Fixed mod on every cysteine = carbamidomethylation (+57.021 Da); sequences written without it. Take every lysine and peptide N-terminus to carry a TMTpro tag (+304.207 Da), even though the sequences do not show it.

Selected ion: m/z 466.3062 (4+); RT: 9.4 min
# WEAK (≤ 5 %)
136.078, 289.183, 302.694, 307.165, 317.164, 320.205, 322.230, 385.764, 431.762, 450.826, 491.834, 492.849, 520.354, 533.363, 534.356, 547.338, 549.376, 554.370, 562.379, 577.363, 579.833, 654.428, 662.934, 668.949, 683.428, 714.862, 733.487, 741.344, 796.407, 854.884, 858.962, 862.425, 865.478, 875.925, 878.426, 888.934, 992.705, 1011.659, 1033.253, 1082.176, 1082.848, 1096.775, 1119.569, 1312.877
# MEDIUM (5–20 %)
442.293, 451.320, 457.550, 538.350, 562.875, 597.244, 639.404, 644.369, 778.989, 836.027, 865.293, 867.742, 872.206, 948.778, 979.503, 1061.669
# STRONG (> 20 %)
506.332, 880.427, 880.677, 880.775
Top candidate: RPLVLQLVTSK
Estimated confidence: almost certain, 99%
Other contenders: n/a
Modified residues: only the fixed ones
Formula: C73[13C]14H154N18[15N]4O21
Monoisotopic mass: 1861.2010 Da
Precursor mass error: -2.8 ppm
Cleavages seen: 6 of 10
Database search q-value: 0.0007
Species: Homo sapiens
Identified fragments:
  320.205 y3^2
  385.764 b4^2
  451.320 y1
  506.332 b6^2
  538.350 y2
  554.370 b7-17^2
  562.875 b7^2
  639.404 y3
  654.428 b3-17
  662.934 b9^2
  1011.659 b6

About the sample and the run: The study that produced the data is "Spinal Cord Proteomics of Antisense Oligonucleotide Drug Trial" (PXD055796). This one is from Homo sapiens. The sample: run type: fraction series; material: spinal cord tissue; extract: high-pH reversed-phase peptide fraction; fraction: 54. Cleavage enzyme: trypsin. Setup: Orbitrap Astral, HCD.